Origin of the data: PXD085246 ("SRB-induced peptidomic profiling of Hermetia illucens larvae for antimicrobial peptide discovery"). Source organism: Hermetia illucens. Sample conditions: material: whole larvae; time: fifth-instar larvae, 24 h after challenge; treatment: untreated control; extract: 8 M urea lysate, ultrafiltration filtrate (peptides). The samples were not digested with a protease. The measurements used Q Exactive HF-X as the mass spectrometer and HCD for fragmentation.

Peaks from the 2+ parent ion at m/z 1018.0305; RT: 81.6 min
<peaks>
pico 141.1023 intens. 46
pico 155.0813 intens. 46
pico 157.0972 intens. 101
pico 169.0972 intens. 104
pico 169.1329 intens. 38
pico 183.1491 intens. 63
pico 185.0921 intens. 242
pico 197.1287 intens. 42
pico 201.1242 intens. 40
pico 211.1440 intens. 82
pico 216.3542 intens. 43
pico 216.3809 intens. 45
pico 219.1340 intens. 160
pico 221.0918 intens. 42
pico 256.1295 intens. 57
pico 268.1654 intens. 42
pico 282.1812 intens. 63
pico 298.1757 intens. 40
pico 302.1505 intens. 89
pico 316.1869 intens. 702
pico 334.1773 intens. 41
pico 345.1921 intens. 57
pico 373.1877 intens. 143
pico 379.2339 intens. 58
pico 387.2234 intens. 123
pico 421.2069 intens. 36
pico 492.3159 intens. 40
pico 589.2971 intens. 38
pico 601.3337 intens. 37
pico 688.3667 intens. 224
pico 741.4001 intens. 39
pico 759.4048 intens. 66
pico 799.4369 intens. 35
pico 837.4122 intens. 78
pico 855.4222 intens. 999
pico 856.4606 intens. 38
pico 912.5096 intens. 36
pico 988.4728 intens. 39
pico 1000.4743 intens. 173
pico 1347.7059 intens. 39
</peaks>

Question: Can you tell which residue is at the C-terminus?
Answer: Leucine or isoleucine, written L/I.

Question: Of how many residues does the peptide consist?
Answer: Number of residues: 21.

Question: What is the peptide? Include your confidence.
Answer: GYISPAPLLGGYSAPGFAPSL - confident

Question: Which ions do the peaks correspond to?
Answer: 201.12 y2-H2O, 219.13 y2, 221.09 b2, 256.13 internal-SPA, 282.18 internal-APL, 298.18 y3-H2O, 302.15 internal-PGF, 316.19 y3, 334.18 b3, 373.19 internal-APGF, 379.23 internal-PAPL, 387.22 y4, 421.21 b4, 492.32 internal-PAPLL, 589.30 b6, 601.33 internal-PLLGGY, 688.37 y7, 741.40 y8-H2O, 759.40 y8, 799.44 b8, 912.51 b9, 1347.71 b14

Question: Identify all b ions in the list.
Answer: b2, b3, b4, b6, b8, b9 and b14.

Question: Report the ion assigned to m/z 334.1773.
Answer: The ion at m/z 334.1773 is b3, corresponding to the first 3 residues (GYI), charge 1+.

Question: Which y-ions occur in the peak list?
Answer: y2, y3, y4, y7 and y8.